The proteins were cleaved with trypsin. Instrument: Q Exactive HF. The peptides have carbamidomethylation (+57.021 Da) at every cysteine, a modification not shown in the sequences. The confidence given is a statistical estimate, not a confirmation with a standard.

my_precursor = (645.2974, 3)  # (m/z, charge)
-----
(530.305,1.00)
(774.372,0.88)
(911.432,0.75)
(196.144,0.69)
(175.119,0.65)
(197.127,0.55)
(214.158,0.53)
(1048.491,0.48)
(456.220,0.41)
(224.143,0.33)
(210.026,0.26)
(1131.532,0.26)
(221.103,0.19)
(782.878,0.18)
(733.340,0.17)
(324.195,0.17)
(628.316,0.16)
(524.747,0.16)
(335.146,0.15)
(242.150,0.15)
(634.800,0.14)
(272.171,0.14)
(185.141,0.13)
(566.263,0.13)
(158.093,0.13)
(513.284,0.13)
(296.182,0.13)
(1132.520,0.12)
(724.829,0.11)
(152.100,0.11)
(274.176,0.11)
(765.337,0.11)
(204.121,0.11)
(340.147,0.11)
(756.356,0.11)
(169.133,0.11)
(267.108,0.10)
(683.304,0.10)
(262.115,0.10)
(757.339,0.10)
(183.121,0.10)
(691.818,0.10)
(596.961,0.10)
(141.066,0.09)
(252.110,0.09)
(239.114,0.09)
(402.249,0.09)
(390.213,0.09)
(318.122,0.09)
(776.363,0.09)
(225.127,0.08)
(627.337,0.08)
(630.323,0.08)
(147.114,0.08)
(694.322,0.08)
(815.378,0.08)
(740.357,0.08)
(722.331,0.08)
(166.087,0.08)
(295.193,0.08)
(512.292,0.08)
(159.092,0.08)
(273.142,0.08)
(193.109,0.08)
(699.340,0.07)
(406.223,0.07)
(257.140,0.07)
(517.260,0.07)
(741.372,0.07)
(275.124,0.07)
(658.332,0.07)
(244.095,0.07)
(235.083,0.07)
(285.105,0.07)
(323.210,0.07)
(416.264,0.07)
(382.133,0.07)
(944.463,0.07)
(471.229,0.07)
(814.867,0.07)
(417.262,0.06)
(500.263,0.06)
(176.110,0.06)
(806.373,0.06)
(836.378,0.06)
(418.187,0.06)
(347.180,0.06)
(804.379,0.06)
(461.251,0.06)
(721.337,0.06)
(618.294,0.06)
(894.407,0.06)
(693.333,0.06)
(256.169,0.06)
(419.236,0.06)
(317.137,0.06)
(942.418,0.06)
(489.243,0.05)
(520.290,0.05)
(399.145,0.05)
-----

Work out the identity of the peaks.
{"158.09": "y1-17", "175.12": "y1", "239.11": "int HE-28", "242.15": "b2", "244.10": "int DQ", "252.11": "int NH", "257.14": "y4-17^2", "267.11": "int HE", "275.12": "int HH", "323.21": "b3-18", "324.20": "b3-17", "382.13": "int HED", "399.15": "int M[Oxidation]NH", "402.25": "y3", "456.22": "y7^2", "471.23": "b4-17", "512.29": "y4-18", "524.75": "y8^2", "530.31": "y4", "722.33": "b6-17", "756.36": "y6-18", "774.37": "y6", "894.41": "y7-17", "911.43": "y7", "1048.49": "y8", "1131.53": "y9-64"}

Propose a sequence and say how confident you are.
QLVM[Oxidation]NHM[Oxidation]HHEDQQVR (confidence 0.99)